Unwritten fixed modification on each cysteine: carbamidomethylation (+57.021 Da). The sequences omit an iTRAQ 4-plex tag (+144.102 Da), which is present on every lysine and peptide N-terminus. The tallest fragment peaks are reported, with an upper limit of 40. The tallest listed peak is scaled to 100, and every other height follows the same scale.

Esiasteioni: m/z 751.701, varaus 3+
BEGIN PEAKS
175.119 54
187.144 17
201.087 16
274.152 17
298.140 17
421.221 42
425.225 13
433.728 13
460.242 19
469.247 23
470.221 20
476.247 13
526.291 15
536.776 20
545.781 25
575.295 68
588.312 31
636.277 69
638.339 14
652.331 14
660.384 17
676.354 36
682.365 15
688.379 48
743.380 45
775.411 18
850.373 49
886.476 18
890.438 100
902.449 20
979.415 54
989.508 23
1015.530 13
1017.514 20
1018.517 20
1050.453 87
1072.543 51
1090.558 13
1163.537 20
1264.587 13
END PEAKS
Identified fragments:
mz,ion
175.12,y1 +R
476.25,y4 +TAE
636.28,y5 +C
850.37,y7 +VD
979.42,y8 +E
1050.45,y9 +A
1163.54,y10 +I
1264.59,y11 +T
274.15,b1 +E
421.22,b2 +F
575.30,b4 +PG
688.38,b5 +L
775.41,b6 +S
890.44,b7 +D
989.51,b8 +V
1090.56,b9 +T
1072.54,b9-H2O
660.38,a5
201.09,AE internal
Shortlist:
- EFPGLSDVTIAEVDCTAER - 0.99
Modifications: only the fixed ones
Chemical formula: C93[13C]3H153N24[15N]O35S
Explained intensity: 64%
Backbone bonds with an ion: 14 of 18
Organism: Mus musculus

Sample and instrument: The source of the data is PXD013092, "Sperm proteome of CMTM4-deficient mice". The sample was prepared from Mus musculus. Sample conditions: material: sperm; itraq mix: Cmtm4 knockout and wild type. Digestion: trypsin. Spectra from Q Exactive.